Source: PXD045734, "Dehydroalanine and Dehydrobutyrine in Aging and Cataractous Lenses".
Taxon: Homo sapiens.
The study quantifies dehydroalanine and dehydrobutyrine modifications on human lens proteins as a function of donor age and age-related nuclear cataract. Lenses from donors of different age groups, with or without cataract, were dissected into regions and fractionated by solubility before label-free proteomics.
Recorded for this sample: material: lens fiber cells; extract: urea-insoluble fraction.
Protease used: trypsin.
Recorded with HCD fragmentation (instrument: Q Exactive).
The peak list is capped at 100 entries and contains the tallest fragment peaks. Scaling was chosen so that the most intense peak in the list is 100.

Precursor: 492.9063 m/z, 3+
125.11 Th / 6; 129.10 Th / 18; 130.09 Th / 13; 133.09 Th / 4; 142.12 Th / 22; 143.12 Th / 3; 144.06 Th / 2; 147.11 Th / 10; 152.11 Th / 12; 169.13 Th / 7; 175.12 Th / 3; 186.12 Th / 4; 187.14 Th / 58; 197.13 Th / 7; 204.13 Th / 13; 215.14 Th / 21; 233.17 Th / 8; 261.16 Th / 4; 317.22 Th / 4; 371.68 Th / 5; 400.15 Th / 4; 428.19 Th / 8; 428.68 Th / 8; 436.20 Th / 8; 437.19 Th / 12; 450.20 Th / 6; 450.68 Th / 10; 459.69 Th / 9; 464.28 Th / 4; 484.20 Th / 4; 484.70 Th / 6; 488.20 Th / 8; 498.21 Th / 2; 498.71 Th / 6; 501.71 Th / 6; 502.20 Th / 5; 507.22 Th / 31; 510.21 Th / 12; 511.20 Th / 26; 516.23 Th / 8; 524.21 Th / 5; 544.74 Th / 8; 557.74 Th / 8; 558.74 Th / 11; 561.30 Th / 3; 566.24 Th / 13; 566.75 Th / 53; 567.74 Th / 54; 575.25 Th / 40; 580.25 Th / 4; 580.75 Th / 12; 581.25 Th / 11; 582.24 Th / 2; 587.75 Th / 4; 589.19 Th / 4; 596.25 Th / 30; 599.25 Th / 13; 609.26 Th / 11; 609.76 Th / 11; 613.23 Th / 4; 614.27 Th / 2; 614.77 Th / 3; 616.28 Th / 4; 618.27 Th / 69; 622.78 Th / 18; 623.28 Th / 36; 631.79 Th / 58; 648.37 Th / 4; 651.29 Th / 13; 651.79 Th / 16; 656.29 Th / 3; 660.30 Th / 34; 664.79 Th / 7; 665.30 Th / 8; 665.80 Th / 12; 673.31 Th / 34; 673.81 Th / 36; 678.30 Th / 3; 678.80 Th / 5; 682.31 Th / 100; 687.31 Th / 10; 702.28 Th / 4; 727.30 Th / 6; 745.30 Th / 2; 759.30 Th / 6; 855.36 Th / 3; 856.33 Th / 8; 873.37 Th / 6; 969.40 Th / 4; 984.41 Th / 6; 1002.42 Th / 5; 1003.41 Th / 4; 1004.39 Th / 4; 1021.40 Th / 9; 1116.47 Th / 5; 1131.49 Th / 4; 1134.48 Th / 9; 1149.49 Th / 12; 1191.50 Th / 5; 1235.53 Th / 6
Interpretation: LTIFEQENFLGK, carrying a calcium ion in place of two protons (+37.947 Da) at an undetermined site (confidence 0.90)
Protein: Beta-crystallin A4 (CRYBA4, P53673)
Matched peaks: 129.10 y1-18 | 130.09 y1-17 | 147.11 y1 | 186.12 y2-18 | 187.14 a2 | 197.13 b2-18 | 204.13 y2 | 215.14 b2 | 233.17 internal IF-28 | 261.16 internal IF | 317.22 y3 | 428.19 y7-18^2 | 428.68 y7-17^2 | 437.19 y7^2 | 464.28 y4 | 501.71 y8^2 | 561.30 y5-17 | 566.24 y9-18^2 | 575.25 y9^2 | 622.78 y10-18^2 | 631.79 y10^2 | 673.31 y11-18^2 | 673.81 y11-17^2 | 682.31 y11^2 | 727.30 y6-18 | 873.37 y7 | 984.41 y8-18 | 1002.42 y8 | 1149.49 y9